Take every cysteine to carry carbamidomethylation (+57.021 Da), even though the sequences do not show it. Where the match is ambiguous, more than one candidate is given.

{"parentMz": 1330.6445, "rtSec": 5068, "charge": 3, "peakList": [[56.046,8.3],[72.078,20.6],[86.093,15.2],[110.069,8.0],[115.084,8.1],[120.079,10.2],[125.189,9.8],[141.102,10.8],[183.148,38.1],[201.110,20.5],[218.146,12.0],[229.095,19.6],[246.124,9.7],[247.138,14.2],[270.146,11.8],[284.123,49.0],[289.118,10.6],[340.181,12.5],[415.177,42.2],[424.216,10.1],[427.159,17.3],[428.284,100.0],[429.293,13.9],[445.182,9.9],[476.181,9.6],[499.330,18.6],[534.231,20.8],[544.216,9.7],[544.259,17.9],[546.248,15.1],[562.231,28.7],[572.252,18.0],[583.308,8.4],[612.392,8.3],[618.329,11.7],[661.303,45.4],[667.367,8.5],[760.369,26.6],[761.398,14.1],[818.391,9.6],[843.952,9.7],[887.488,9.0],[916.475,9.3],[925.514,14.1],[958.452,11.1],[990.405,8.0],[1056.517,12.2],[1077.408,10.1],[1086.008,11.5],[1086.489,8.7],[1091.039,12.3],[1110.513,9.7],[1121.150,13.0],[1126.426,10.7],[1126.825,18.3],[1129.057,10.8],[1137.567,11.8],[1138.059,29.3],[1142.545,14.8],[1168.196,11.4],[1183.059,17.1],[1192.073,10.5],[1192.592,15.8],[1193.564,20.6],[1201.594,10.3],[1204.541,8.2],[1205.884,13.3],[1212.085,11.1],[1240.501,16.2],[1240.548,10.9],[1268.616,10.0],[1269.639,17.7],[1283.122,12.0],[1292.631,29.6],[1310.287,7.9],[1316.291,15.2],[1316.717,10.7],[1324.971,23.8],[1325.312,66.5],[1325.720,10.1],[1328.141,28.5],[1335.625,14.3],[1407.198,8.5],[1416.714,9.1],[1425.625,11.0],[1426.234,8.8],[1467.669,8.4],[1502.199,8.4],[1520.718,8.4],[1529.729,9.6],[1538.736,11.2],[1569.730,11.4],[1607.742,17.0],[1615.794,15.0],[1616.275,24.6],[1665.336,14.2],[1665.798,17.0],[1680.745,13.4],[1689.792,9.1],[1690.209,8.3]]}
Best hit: DAPMFVVGVNEHEYKPELDIVSNASCTTNCLAPLAK 99%
Mods: only the fixed ones | Chemical formula: C173H273N45O57S3 | Calculated monoisotopic mass: 3988.9009 Da | Share of listed intensity explained: 48% | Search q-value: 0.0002 | From protein: Glyceraldehyde-3-phosphate dehydrogenase (L484_006727, W9RTC6) | Location: 132-167 | Stretches of unproven order: D1-A2, M4-F5, G8-V9, N10-E13, P16-D19, S25-T27, T28-L31, P33-L34, A35-K36
Fragment ions: 72.08 [immonium V], 110.07 [immonium H], 120.08 [immonium F], 218.15 [y2], 284.12 [b3], 428.28 [y4], 499.33 [y5], 544.22 [b5-H2O], 562.23 [b5], 661.30 [b6], 667.37 [int(PELDIV)], 760.37 [b7], 916.48 [b9], 1086.01 [b19²⁺], 1129.06 [y21-NH3²⁺], 1137.57 [y21²⁺], 1138.06 [y21²⁺ M+1], 1142.55 [b20²⁺], 1183.06 [b21-H2O²⁺], 1192.07 [b21²⁺], 1192.59 [y22-H2O²⁺], 1201.59 [y22²⁺], 1268.62 [y34³⁺], 1283.12 [y23²⁺], 1292.63 [b23²⁺], 1324.97 [p-NH3³⁺], 1325.31 [p-NH3³⁺ M+1], 1328.14 [b24²⁺], 1335.63 [y12], 1407.20 [y25-H2O²⁺], 1425.63 [b13], 1502.20 [b27²⁺], 1520.72 [y14], 1607.74 [y15], 1615.79 [y29²⁺], 1665.34 [y30²⁺], 1680.75 [b30-H2O²⁺], 1689.79 [y16-NH3]

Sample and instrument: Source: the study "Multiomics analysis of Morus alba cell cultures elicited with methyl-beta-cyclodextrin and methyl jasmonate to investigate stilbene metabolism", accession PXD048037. The biological material was derived from Morus alba. Recorded for this sample: material: suspension culture cells; extract: total protein, phenol extraction, tryptic digest; time: 72 h. The proteins underwent trypsin digestion. Fragmentation: CID; instrument: 6550 iFunnel Q-TOF LC/MS.